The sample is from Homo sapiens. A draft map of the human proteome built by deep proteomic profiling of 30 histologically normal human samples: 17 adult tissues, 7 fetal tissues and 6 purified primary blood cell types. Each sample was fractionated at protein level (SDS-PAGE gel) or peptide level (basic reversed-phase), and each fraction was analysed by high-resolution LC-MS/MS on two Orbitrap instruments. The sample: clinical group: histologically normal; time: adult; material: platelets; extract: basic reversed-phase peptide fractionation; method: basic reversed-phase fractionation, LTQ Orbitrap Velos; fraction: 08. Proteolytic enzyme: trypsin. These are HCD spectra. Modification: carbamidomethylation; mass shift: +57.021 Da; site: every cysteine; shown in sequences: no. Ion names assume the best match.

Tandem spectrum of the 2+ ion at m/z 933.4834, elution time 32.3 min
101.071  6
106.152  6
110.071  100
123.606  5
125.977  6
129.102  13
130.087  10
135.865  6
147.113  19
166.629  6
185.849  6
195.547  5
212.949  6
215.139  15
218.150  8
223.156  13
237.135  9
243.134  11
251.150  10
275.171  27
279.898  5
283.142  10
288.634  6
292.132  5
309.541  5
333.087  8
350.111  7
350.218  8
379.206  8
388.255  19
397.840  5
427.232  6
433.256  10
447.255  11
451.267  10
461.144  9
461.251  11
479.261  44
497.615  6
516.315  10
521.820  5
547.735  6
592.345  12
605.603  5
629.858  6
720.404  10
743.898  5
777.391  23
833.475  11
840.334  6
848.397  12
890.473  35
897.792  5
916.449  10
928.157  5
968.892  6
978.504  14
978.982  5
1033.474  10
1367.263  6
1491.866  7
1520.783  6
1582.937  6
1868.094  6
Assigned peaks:
- 147.113: y1
- 218.150: y2
- 275.171: y3
- 388.255: y4
- 516.315: y5
- 848.397: y8
- 1033.474: y10
- 243.134: b2
- 479.261: b4
- 592.345: b5
- 720.404: b6
- 129.102: y1-H2O
- 130.087: y1-NH3
- 461.251: b4-H2O
- 215.139: a2
- 451.267: a4
- 223.156: HI-CO internal
- 237.135: VH internal
- 251.150: HI internal
- 333.087: CGN[Deamidated] internal
- 350.218: IVH internal
- 379.206: HIQ internal
- 427.232: QIGQ internal
- 461.144: QCGN[Deamidated] internal
- 101.071: immonium Q
- 110.071: immonium H
Putative IDs:
1. EIVHIQIGQCGN[Deamidated]QIGAK, 90%
2. EIVHIQIGQCGNQ[Deamidated]IGAK, 5%
The doubt is over which residue is modified.
Modifications: deamidation on N12
Molecular formula: C79H132N24O26S
Theoretical neutral mass: 1864.9465 Da
Mass error: +3.1 ppm
Intensity explained: 59%
Bond coverage: 11 of 16
Neutral mass: 1864.952 Da